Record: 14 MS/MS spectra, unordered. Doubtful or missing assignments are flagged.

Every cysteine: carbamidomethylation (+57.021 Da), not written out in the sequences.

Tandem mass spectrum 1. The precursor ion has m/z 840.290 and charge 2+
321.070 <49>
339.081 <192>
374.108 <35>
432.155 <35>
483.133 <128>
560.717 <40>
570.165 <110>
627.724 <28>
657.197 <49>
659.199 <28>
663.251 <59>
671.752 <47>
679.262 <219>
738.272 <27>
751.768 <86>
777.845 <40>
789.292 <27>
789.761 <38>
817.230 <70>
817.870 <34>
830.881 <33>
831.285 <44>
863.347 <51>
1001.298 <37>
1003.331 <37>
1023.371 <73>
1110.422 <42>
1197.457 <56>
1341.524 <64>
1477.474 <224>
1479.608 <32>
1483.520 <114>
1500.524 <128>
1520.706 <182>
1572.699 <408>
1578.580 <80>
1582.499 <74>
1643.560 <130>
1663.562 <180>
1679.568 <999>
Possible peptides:
1. TTCCRPSCSSGSCC, high
Peak assignments: {"p": 1679.568, "y12": 1477.474, "b5": 679.262, "y2": 339.081, "y4": 483.133, "b13-H2O": 1483.520, "y5": 570.165, "b8": 1023.371, "y7": 817.230, "b12": 1341.524, "b10": 1197.457, "b7": 863.347, "y2-H2O": 321.070, "y6": 657.197, "p-H2O 2+": 831.285, "b9": 1110.422, "y13 2+": 789.761, "y9": 1001.298, "int PSCS": 432.155, "b11 2+": 627.724}

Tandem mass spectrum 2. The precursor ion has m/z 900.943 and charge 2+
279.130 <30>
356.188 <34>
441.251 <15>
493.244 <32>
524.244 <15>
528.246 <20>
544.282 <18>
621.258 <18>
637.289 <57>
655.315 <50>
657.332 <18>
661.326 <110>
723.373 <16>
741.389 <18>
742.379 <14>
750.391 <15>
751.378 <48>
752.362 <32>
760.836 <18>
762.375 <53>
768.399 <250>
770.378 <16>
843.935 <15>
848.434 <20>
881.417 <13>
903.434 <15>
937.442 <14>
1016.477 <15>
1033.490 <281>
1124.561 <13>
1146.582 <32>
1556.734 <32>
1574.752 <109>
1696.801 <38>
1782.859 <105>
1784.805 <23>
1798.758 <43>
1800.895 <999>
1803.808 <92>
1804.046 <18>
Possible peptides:
1. NLQNGQLPSSTPASSGSR, fairly high
Peak assignments: {"y11": 1033.490, "b7": 768.399, "y7": 661.326, "y8": 762.375, "b6": 655.315, "b7-NH3": 751.378, "b3": 356.188, "y12": 1146.582, "y16-NH3": 1556.734, "b8-NH3": 848.434, "y14-H2O 2+": 657.332, "b7-H2O": 750.391}

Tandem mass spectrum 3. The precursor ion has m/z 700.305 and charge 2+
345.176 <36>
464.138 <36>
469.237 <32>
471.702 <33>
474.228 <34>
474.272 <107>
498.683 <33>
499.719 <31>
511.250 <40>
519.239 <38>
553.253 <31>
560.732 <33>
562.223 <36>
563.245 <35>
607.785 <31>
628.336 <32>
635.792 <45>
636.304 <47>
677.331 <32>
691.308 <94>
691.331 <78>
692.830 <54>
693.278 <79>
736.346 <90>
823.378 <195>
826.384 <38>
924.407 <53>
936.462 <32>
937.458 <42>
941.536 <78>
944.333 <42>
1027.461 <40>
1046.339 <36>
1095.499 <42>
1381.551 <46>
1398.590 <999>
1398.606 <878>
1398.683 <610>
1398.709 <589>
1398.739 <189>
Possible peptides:
1. SSECLSQASESSK, fairly high
Peak assignments: {"y8": 823.378, "p-H2O 2+": 691.308, "y7": 736.346, "y5-H2O": 519.239, "b4": 464.138, "y9": 936.462}

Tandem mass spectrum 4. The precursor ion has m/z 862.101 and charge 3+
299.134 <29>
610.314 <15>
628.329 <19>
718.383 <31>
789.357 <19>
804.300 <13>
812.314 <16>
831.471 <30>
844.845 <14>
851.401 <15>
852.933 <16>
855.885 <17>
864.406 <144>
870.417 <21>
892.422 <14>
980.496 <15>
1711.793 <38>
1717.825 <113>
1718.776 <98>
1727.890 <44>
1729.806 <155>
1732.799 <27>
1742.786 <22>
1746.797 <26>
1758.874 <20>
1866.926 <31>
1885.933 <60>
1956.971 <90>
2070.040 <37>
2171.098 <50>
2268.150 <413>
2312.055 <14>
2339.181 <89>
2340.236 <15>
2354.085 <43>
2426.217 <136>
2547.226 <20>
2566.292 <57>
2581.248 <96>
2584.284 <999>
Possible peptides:
1. SASAPTLAETEKETAEHLNLAGTSR, fairly high
Peak assignments: {"p": 2584.284, "y21": 2268.150, "y23": 2426.217, "y18": 1956.971, "y22": 2339.181, "y17": 1885.933, "y20": 2171.098, "y19": 2070.040, "b18": 1866.926, "y7": 718.383, "y8": 831.471, "b4-H2O": 299.134, "b7": 628.329, "b7-H2O": 610.314}

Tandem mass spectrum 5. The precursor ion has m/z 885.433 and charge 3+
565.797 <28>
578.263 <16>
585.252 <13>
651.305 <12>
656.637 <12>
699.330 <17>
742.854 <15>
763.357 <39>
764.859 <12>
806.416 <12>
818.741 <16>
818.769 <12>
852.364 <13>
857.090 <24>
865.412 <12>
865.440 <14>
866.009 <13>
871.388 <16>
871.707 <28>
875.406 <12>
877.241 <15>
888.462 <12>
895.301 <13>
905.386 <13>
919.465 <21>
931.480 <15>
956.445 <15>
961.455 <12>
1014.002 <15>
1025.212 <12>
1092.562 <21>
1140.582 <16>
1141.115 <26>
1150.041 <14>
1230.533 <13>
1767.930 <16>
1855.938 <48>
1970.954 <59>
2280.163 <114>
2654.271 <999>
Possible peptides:
1. SDGDPIVDPEKDKEPTEGQEEVLK, fairly high
Peak assignments: {"p": 2654.271, "y20": 2280.163, "y17": 1970.954, "y16": 1855.938, "b14 2+": 763.357, "y16-H2O 2+": 919.465, "y20 2+": 1140.582, "y13-NH3 2+": 742.854, "y8": 931.480, "b6": 585.252, "y14-H2O 2+": 806.416}

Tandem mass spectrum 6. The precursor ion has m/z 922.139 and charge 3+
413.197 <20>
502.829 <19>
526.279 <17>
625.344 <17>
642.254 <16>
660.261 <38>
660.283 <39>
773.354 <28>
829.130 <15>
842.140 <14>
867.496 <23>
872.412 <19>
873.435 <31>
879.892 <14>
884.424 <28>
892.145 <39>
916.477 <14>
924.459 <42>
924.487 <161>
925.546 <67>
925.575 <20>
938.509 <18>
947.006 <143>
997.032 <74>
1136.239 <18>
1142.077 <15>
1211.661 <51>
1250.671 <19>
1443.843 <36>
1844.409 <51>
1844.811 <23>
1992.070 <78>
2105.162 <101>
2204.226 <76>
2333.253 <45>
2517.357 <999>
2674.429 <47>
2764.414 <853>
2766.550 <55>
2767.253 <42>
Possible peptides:
1. SCPSEVLVCTTSPDRPGPPTRPLIK, fairly high
Peak assignments: {"y23": 2517.357, "p": 2764.414, "y17 2+": 947.006, "y19": 2105.162, "y18": 1992.070, "y20": 2204.226, "y21": 2333.253, "b6": 660.261, "y13": 1443.843, "b7": 773.354, "y23-NH3 2+": 1250.671, "b8": 872.412, "b6-H2O": 642.254, "p-NH3 3+": 916.477}

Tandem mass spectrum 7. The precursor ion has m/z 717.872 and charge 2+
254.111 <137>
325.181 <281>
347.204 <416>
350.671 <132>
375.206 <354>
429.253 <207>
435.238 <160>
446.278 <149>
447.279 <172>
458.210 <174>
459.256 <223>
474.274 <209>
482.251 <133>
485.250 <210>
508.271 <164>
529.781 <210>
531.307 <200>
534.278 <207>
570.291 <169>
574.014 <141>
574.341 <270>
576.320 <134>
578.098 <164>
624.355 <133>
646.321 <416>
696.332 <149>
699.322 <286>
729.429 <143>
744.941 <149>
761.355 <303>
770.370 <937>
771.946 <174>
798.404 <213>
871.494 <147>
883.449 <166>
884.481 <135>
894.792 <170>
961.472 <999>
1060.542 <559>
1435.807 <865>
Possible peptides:
1. GAFVVSLDDGWIR, high
Peak assignments: {"b10": 961.472, "y9": 1060.542, "y5": 646.321, "b4": 375.206, "y6": 761.355, "b5": 474.274, "y4": 531.307, "a5": 446.278}

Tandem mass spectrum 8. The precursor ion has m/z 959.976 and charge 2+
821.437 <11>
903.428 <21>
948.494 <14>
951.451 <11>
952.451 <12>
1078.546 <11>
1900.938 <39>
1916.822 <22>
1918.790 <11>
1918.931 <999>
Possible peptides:
1. LAAELNHAQESMEGYKK, low
Peak assignments: {"p": 1918.931, "y16 2+": 903.428, "b9": 948.494, "p-NH3 2+": 951.451}

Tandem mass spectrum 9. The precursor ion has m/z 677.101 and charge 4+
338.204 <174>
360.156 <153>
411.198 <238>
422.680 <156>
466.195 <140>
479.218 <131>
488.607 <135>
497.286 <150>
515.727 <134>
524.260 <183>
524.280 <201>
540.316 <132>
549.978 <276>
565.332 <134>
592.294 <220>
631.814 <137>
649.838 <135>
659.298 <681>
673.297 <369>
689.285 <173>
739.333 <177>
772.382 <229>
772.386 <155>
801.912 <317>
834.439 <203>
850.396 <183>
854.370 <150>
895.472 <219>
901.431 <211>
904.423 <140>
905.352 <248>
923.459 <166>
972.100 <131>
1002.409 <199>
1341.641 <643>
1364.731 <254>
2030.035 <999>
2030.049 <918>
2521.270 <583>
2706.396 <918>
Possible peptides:
1. LAGMHYLHVTLKPTIEEICQSHK, fairly high
Peak assignments: {"b18-NH3": 2030.049, "y5": 659.298, "y11": 1341.641, "y21": 2521.270, "b12": 1364.731, "y6": 772.382, "y7": 901.431, "b8": 923.459, "y8 2+": 515.727}

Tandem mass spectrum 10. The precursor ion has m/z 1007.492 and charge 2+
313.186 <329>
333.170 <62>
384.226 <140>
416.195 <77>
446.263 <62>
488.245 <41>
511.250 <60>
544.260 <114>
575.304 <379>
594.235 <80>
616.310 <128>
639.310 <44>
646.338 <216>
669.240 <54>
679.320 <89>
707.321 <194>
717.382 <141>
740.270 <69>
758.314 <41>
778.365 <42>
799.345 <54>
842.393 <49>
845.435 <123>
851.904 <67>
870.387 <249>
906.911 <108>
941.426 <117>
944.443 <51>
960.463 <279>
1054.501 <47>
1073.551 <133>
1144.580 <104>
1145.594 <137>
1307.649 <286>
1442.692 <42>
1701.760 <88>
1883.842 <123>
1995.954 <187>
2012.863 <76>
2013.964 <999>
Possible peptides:
1. IAQACYYALDQAAELGEK, high
Peak assignments: {"p": 2013.964, "y5": 575.304, "b3": 313.186, "y12": 1307.649, "y9": 960.463, "b7": 870.387, "y6": 646.338, "b6": 707.321, "y7": 717.382, "b4": 384.226, "y10": 1073.551, "y8": 845.435, "y17-NH3": 1883.842, "b8": 941.426, "b5": 544.260, "y16-NH3 2+": 906.911, "y11": 1144.580, "a6": 679.320, "y15": 1701.760, "y4": 446.263, "y15-H2O 2+": 842.393, "b9": 1054.501}

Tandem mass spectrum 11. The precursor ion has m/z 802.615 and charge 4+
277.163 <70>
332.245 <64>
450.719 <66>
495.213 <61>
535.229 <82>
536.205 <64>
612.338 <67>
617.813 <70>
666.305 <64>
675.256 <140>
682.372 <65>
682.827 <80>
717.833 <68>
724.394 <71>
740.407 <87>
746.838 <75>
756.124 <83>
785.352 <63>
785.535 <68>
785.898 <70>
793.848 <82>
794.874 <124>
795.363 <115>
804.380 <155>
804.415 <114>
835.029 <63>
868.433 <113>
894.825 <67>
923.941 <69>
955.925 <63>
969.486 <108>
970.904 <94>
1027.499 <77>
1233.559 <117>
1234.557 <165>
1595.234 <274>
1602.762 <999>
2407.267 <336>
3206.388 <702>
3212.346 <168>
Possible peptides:
1. ALQQHQHGYDSDEEVDSELGTWEHQLR, low
Peak assignments: {"y6": 868.433, "y7": 969.486, "y4 2+": 277.163, "b8 2+": 450.719, "y5": 682.372}

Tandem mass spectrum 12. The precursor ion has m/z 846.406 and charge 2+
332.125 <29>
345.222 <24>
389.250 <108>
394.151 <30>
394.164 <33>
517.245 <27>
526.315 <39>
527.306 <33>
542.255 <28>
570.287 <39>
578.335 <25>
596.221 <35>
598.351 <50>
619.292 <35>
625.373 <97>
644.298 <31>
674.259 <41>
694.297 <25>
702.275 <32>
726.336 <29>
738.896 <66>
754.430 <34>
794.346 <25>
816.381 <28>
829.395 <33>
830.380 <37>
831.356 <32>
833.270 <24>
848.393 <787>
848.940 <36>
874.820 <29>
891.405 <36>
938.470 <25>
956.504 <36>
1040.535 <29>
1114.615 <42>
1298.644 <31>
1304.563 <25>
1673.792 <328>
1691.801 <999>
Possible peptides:
1. ETYENTSNQVHTLR, fairly high
Peak assignments: {"p": 1691.801, "y3": 389.250, "y5": 625.373, "y4": 526.315, "b3": 394.164, "y11": 1298.644, "b12-NH3 2+": 694.297}

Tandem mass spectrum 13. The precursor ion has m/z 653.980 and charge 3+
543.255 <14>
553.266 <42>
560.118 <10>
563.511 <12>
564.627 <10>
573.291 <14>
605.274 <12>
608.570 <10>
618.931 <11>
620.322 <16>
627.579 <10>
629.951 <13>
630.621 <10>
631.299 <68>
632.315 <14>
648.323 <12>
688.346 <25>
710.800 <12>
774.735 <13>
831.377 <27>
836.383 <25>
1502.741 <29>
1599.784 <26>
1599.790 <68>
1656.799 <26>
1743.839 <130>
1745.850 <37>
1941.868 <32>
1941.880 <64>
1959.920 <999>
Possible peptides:
1. SESGPQLHHRPCPASSGR, fairly high
Peak assignments: {"p": 1959.920, "y16": 1743.839, "y14": 1599.790, "y11 2+": 631.299, "y13": 1502.741, "y8": 831.377, "y15": 1656.799, "b8": 836.383}

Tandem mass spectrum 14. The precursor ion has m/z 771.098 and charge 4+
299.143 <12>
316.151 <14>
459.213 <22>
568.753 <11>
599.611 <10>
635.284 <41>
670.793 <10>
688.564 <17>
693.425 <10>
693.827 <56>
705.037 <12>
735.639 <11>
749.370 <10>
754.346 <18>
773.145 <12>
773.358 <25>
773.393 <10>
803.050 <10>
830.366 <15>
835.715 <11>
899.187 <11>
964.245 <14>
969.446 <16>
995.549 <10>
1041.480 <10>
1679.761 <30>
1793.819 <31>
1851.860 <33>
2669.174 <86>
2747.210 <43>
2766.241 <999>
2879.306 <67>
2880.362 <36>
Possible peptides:
1. DSLPFDFQGHSGPPFANVEEHSFSYGGR, low
Peak assignments: {"y25": 2766.241, "y24": 2669.174, "y26": 2879.306, "int PFDFQ": 635.284, "y16": 1793.819, "y15-NH3": 1679.761, "y7": 773.358, "y18 2+": 969.446, "b3": 316.151}

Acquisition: The sample comes from Mus musculus. Recorded for this sample: material: bone marrow myeloma cells; treatment: immunoprecipitation with anti-YBX1 antibody; extract: YBX1 immunoprecipitate, in-gel trypsin digest. Digestion: trypsin. Instrument: Q Exactive HF (fragmentation by CID).